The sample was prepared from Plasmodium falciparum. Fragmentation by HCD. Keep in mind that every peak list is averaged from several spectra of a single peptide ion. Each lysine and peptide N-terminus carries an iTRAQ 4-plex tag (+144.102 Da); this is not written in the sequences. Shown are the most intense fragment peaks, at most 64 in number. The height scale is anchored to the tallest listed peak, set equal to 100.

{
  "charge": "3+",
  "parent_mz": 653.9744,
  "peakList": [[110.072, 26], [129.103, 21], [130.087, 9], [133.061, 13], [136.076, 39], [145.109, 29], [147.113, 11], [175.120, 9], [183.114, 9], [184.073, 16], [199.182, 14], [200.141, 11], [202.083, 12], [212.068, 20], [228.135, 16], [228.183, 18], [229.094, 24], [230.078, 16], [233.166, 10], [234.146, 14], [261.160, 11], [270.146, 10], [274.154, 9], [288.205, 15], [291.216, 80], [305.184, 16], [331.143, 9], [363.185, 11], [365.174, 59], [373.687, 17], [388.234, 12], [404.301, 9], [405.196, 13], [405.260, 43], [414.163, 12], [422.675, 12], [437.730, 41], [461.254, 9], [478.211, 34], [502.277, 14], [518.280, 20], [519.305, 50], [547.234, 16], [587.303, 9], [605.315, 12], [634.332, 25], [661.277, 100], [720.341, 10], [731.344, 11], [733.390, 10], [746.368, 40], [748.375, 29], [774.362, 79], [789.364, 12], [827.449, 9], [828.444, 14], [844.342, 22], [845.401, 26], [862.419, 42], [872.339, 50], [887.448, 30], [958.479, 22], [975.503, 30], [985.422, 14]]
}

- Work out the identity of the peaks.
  {"tag ion": 145.109, "internal-NI-28": 200.141, "internal-ND-28": 202.083, "internal-NI": 228.135, "internal-NN": 229.094, "internal-ND": 230.078, "y(1)": 291.216, "b(2)": 363.185, "y(2)-17": 388.234, "y(2)": 405.260, "b(3)": 478.211, "y(3)-17": 502.277, "y(3)": 519.305, "b(4)-98": 547.234, "y(4)": 634.332, "b(5)-98": 661.277, "y(5)-17": 731.344, "y(5)": 748.375, "b(6)-98": 774.362, "a(6)": 844.342, "y(6)": 862.419, "b(6)": 872.339, "b(7)-98": 887.448, "y(7)-17": 958.479, "y(7)": 975.503, "b(7)": 985.422}

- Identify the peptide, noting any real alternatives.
  SMDS(+79.97)NIIINNDNNK - high

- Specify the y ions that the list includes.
  y1, y2, y3, y4, y5, y6 and y7.

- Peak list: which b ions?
  b2, b3, b6 and b7.

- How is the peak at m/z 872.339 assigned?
  m/z 872.339 is labelled b(6), which refers to the first 6 residues (SMDSNI), charge 1+.